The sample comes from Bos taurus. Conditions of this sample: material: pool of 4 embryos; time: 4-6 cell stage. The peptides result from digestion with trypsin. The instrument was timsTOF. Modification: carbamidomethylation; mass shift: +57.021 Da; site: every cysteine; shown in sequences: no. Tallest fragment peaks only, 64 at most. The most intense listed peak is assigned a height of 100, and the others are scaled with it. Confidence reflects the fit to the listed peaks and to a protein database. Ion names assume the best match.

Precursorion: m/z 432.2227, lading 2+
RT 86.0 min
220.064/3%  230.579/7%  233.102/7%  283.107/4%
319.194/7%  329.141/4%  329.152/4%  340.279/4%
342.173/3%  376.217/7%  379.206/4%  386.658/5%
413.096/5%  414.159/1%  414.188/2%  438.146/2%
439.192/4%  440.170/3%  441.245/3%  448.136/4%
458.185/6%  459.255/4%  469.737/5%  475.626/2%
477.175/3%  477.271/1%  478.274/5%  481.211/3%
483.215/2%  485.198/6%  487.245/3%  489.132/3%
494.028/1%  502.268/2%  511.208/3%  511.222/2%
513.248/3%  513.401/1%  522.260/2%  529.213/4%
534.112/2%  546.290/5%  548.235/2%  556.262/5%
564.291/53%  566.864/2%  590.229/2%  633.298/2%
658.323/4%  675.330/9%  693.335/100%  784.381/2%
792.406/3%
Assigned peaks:
693.34 y7
564.29 y6
675.33 y7-H2O
319.19 y3
376.22 y4
546.29 y6-H2O
459.26 y5-H2O
792.41 y8
477.27 y5
Top hit: AVESTGTAK
Confidence in the match: 0.99
Lower-ranked matches: none close
Formula: C35H62N10O15; Calculated monoisotopic mass: 862.4396 Da; Precursor mass error: -10.1 ppm; Share of listed intensity explained: 57%; Neutral mass: 862.431 Da; Specificity: one end was not made by the enzyme